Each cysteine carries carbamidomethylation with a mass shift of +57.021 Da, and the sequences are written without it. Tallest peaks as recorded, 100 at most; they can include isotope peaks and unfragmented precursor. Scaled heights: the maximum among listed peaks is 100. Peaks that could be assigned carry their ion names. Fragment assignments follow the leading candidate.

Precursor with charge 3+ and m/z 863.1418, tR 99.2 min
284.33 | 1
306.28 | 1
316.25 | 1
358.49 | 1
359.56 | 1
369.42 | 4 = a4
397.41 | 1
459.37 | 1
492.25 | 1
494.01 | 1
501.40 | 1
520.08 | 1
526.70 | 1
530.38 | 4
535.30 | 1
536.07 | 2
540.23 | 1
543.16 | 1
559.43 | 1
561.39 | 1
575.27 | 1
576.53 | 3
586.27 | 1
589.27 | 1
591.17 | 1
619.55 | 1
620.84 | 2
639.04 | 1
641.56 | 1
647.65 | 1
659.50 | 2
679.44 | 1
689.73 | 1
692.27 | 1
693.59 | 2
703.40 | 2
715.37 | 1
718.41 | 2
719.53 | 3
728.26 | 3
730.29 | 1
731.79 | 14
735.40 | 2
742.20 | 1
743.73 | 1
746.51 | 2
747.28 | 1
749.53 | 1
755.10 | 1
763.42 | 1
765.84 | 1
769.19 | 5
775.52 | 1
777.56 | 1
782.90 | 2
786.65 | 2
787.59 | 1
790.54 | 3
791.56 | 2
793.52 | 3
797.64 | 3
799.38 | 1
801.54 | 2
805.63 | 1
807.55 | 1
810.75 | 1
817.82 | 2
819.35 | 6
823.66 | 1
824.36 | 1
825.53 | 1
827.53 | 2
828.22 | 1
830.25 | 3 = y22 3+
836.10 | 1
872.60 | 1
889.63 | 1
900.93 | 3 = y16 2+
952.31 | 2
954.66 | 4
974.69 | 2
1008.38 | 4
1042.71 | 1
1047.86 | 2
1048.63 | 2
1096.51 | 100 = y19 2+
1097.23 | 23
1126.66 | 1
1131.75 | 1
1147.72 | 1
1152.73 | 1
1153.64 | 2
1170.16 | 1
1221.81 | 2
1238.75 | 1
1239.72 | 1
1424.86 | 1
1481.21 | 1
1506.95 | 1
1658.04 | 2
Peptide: VALIPFFAAFCLPVFAHPETLVK (prob. 0.90)
Modified residues: only the fixed ones
Theoretical neutral mass: 2586.4073 Da
Precursor error: -1.4 ppm
Intensity explained: 38%
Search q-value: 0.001
Measured neutral mass: 2586.404 Da
Residues the ladder does not order: A2-I4, P5-F7, A8-K23

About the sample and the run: Proteins were proteolysed with trypsin. Fragmentation was carried out by CID, with LTQ Orbitrap Elite as the instrument. Fragments were measured at unit resolution, so match them within 0.5 m/z.